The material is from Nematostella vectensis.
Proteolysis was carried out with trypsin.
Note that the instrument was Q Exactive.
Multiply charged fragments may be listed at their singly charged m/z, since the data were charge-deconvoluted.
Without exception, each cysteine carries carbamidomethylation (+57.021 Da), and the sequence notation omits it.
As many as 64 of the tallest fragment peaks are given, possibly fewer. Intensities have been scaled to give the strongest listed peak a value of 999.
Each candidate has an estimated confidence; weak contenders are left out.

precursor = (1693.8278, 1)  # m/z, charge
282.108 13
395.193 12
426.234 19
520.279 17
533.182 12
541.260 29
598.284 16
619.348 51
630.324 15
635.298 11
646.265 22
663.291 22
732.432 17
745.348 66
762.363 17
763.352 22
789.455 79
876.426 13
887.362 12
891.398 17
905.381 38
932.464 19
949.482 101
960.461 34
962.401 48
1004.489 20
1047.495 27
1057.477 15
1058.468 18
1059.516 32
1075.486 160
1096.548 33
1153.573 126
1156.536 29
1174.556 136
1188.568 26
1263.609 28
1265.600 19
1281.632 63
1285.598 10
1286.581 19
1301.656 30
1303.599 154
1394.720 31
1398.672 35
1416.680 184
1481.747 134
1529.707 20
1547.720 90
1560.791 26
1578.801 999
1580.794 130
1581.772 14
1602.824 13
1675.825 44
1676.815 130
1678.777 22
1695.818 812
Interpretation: DPSIQGFCGIVEIMK - 0.99
Modified residues: only the fixed ones
Chemical formula: C74H120N18O23S2
Calculated mass: 1692.8215 Da
Matched intensity: 69%
From protein: Vitellogenin (NEMVEDRAFT_v1g205229, A7S177)
Location: 1027-1041
Observed mass: 1692.821 Da
Residues the ladder does not order: none
Annotated peaks: 426.234 (internal PSIQ), 520.279 (y4), 541.260 (b5), 598.284 (b6), 619.348 (y5), 630.324 (internal PSIQGF), 732.432 (y6), 745.348 (b7), 789.455 (y7), 887.362 (b8-H2O), 905.381 (b8), 932.464 (y8-NH3), 949.482 (y8), 962.401 (b9), 1047.495 (a10), 1057.477 (b10-H2O), 1058.468 (b10-NH3), 1075.486 (b10), 1096.548 (y9), 1153.573 (y10), 1156.536 (b11-H2O), 1174.556 (b11), 1281.632 (y11), 1285.598 (b12-H2O), 1286.581 (b12-NH3), 1303.599 (b12), 1394.720 (y12), 1398.672 (b13-H2O), 1416.680 (b13), 1481.747 (y13), 1529.707 (b14-H2O), 1547.720 (b14), 1560.791 (y14-H2O), 1578.801 (y14), 1675.825 (parent-H2O), 1676.815 (parent-NH3)